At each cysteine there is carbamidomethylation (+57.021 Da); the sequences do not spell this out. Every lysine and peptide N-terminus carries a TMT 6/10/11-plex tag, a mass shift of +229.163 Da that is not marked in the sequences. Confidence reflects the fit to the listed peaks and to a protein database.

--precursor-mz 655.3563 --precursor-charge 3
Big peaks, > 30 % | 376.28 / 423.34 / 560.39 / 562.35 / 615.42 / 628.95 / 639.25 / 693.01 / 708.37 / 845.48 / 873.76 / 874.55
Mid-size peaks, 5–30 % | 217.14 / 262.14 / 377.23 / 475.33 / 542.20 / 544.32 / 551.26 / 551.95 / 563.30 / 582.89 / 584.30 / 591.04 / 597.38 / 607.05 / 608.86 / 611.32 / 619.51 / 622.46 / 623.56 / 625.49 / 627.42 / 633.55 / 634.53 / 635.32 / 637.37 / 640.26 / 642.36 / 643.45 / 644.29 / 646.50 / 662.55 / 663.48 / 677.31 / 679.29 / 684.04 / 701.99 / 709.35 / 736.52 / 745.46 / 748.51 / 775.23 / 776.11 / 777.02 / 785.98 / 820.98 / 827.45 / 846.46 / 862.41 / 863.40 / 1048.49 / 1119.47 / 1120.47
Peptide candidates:
* VYDTPGPCPSVSVK (confidence 99%)
Mods: only the fixed ones; Molecular formula: C82[13C]8H144N18[15N]2O26S; Calculated mass: 1963.0490 Da; Mass error: -1.0 ppm; Share of listed intensity explained: 56%; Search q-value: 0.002; Protein: Titin (Ttn, A2ASS6); Location: 31323-31336; Protein's organism: Mus musculus; Observed mass: 1963.047 Da
Interpreted peaks: 560.39 b8++; 693.01 b11-H2O++; 562.35 y3; 628.95 y10++; 376.28 y1; 423.34 y6++; 845.48 y6; 708.37 b4; 785.98 b13-H2O++; 551.95 y8++; 1119.47 b8; 643.45 y4-H2O or b10-H2O++; 563.30 y3 13C; 475.33 y2; 701.99 b11++; 745.46 b12++; 846.46 y6 13C; 1120.47 b8 13C; 608.86 b9++; 862.41 b6; 709.35 b4 13C; 736.52 b12-H2O++; 544.32 y3-H2O; 748.51 y5; 827.45 y6-H2O; 679.29 y11++; 551.26 b8-H2O++; 377.23 y1 13C; 863.40 b6 13C

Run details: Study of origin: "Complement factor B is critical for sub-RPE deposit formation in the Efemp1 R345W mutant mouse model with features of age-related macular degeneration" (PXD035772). The sample was prepared from Mus musculus. Digestion enzyme: trypsin. Mass spectrometer Orbitrap Fusion Lumos, fragmentation CID. Expect fragment mass errors of up to 0.5 m/z.